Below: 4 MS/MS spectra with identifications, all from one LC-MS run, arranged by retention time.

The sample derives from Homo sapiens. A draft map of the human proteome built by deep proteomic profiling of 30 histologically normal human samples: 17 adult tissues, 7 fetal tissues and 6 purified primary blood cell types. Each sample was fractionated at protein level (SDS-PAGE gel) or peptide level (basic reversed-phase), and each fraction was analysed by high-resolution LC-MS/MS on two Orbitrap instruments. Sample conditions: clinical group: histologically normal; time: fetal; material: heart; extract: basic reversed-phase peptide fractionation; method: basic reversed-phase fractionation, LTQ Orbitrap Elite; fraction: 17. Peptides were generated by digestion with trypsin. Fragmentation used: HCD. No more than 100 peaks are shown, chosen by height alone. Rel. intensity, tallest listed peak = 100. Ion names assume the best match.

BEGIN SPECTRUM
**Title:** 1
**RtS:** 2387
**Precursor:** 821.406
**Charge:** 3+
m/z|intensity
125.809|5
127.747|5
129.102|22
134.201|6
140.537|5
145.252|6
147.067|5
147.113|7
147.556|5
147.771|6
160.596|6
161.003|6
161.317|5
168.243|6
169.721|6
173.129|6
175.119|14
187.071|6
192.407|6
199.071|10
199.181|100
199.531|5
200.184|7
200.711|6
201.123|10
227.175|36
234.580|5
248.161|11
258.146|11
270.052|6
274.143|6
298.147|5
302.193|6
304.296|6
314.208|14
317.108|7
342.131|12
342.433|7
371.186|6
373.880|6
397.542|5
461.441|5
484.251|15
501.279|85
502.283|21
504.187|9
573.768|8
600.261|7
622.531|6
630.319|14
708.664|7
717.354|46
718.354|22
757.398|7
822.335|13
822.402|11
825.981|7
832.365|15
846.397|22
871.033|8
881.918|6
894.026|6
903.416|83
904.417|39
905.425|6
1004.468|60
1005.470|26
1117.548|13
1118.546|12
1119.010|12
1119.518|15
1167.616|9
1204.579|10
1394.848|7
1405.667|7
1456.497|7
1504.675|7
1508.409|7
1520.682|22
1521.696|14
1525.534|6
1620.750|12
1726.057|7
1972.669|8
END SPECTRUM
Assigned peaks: int(SL-CO) (173.13), y1 (175.12), int(GE) (187.07), a2 (199.18), a2 isotope (200.18), int(SL) (201.12), b2 (227.18), int(DNS) (317.11), y4-NH3 (484.25), y4 (501.28), y4 isotope (502.28), y5 (630.32), y6 (717.35), y6 isotope (718.35), y7 (846.40), y8 (903.42), y8 isotope (904.42), y8 2nd isotope (905.43), y9 (1004.47), y9 isotope (1005.47), y10 (1117.55), y10 isotope (1118.55), y11 (1204.58), y13 (1405.67), y14 (1520.68), y14 isotope (1521.70)
Top hit: ILAAQGC(cam)KVDNSSLTGESEPQTR as its M+1 isotope
Confidence in the match: 0.90
Protein: Potassium-transporting ATPase alpha chain 1 (ATP4A, P20648)

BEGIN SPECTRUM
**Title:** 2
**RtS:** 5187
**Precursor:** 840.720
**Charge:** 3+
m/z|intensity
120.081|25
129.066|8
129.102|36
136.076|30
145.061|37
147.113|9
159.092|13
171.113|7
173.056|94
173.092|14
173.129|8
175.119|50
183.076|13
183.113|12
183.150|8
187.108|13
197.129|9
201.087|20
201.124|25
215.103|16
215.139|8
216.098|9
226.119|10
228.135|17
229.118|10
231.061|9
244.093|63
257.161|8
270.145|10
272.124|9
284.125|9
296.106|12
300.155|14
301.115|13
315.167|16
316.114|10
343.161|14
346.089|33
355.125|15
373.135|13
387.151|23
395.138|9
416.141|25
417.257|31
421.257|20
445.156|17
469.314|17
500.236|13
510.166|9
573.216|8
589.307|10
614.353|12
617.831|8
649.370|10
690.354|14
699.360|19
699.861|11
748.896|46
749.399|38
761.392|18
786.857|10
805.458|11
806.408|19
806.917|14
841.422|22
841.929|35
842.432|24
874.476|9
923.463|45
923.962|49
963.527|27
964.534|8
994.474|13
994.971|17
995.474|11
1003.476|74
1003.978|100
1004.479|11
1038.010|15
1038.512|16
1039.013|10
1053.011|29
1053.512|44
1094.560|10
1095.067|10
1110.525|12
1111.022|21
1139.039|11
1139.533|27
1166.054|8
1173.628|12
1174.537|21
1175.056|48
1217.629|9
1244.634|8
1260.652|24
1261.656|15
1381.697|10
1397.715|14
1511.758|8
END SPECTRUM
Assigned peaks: imm. F (120.08), int(AG) (129.07), imm. Y (136.08), a1 (145.06), b1 (173.06), y1 (175.12), int(DV-CO) (187.11), int(VE-CO) (201.12), int(DV) (215.10), a2 (216.10), int(VE) (229.12), b2 (244.09), y2-NH3 (257.16), int(GDV) (272.12), b3 (301.12), int(GTGV) (315.17), int(AGDV) (343.16), int(C(cam)YA) (395.14), b4 (416.14), y3 (421.26), int(C(cam)YAD) (510.17), y11^2+ (617.83), y5 (649.37), y12-H2O^2+ (690.35), y12^2+ (699.36), y12^2+ isotope (699.86), y13^2+ (748.90), y13^2+ isotope (749.40), y7 (805.46), y14^2+ (806.41), y14^2+ isotope (806.92), y16^2+ (923.46), y16^2+ isotope (923.96), y9 (963.53), y9 isotope (964.53), y17-H2O^2+ (994.47), y17-NH3^2+ (994.97), y17-NH3^2+ isotope (995.47), y17^2+ (1003.48), y17^2+ isotope (1003.98), y17^2+ 2nd isotope (1004.48), y18^2+ (1053.01), y18^2+ isotope (1053.51), y19^2+ (1110.53), y19^2+ isotope (1111.02), y20^2+ (1139.04), y20^2+ isotope (1139.53), y11-NH3 (1217.63), y12 (1397.72)
Top hit: (carb)-EAGDVC(cam)YADVYRDGTGVVEFVR
Confidence in the match: 0.99
Protein: Serine/arginine-rich splicing factor 1 (SRSF1, Q07955)

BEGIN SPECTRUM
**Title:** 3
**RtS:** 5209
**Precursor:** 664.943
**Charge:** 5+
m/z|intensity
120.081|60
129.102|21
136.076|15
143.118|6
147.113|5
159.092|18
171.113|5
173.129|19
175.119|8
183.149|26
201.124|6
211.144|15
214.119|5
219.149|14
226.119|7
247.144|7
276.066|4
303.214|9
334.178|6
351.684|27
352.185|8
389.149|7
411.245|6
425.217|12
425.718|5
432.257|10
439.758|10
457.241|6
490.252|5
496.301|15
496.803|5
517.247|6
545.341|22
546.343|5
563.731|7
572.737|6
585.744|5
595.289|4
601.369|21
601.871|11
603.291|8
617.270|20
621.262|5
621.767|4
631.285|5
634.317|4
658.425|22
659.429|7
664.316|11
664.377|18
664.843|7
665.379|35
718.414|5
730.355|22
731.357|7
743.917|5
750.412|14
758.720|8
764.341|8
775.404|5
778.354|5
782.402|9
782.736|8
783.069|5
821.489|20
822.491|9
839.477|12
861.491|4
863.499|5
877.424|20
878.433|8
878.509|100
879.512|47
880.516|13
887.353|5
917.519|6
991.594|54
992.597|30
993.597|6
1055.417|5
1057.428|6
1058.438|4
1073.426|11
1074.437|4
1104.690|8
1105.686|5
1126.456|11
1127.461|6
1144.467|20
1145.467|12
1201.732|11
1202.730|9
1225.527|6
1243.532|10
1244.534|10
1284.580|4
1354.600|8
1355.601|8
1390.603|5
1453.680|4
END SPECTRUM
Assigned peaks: imm. F (120.08), y1-H2O (129.10), imm. Y (136.08), int(VA-CO) (143.12), y1 (147.11), imm. W (159.09), int(VA) (171.11), int(PI-CO) (183.15), int(PI) (211.14), b2 (214.12), int(FV-CO) (219.15), int(FV) (247.14), int(DC(cam)) (276.07), y2 (303.21), int(IGY) (334.18), int(DC(cam)I) (389.15), y6^2+ (411.25), y3 (432.26), y7^2+ (439.76), b4 (457.24), y8^2+ (496.30), y8^2+ isotope (496.80), int(KDC(cam)I) (517.25), y4 (545.34), y4 isotope (546.34), y10^2+ (601.37), y10^2+ isotope (601.87), b5 (617.27), y5 (658.43), y5 isotope (659.43), b6 (730.36), b6 isotope (731.36), y14-H2O^2+ (750.41), y20^3+ (758.72), y21^3+ (782.40), y21^3+ isotope (782.74), y21^3+ 2nd isotope (783.07), y6 (821.49), y6 isotope (822.49), y7-NH3 (861.49), b7 (877.42), b7 isotope (878.43), y7 (878.51), y7 isotope (879.51), y7 2nd isotope (880.52), y8 (991.59), y8 isotope (992.60), y8 2nd isotope (993.60), y10 (1201.73), y10 isotope (1202.73)
Top hit: VNKDC(cam)IFVAWDRPDSDGGSPIIGYLIERK
Confidence in the match: 0.99
Protein: Titin (TTN, Q8WZ42)

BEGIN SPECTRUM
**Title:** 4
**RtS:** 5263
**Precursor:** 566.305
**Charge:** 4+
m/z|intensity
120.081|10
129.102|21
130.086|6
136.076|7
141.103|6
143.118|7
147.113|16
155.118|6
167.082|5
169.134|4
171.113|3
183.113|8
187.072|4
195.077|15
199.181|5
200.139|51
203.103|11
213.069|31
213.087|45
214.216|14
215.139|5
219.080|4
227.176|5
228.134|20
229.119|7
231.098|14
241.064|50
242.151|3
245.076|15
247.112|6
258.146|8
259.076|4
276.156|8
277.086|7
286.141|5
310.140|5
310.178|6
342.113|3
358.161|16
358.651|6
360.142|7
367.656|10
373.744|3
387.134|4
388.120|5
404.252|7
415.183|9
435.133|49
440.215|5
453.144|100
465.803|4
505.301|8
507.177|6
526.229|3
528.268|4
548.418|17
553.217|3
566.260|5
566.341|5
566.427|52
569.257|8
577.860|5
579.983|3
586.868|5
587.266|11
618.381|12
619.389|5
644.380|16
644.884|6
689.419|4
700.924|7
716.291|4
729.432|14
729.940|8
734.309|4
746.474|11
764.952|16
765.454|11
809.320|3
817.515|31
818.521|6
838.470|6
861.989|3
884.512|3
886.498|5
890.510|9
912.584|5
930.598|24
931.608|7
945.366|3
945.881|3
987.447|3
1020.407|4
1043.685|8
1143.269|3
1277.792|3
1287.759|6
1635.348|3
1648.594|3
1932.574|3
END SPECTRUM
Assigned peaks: y1-H2O (129.10), y1-NH3 (130.09), y1 (147.11), a2 (200.14), b2 (228.13), int(AGL) (242.15), y2-H2O (258.15), y2 (276.16), int(GLD) (286.14), int(LDE) (358.16), int(TEE) (360.14), y6^2+ (373.74), y3 (404.25), int(GLDE) (415.18), b4-H2O (440.22), y8^2+ (465.80), y4 (505.30), int(TEEM(ox)) (507.18), b5-H2O (569.26), y10-H2O^2+ (577.86), y10^2+ (586.87), b5 (587.27), y5 (618.38), y5 isotope (619.39), y11^2+ (644.38), y11^2+ isotope (644.88), y12^2+ (700.92), b6-H2O (716.29), y13^2+ (729.43), b6 (734.31), y6 (746.47), y14^2+ (764.95), y14^2+ isotope (765.45), y7 (817.52), y7 isotope (818.52), y15^2+ (838.47), y8-H2O (912.58), y8 (930.60), y8 isotope (931.61), y9 (1043.69), y11 (1287.76)
Top hit: NLTEEM(ox)AGLDEIIAKLTKEK
Confidence in the match: 0.99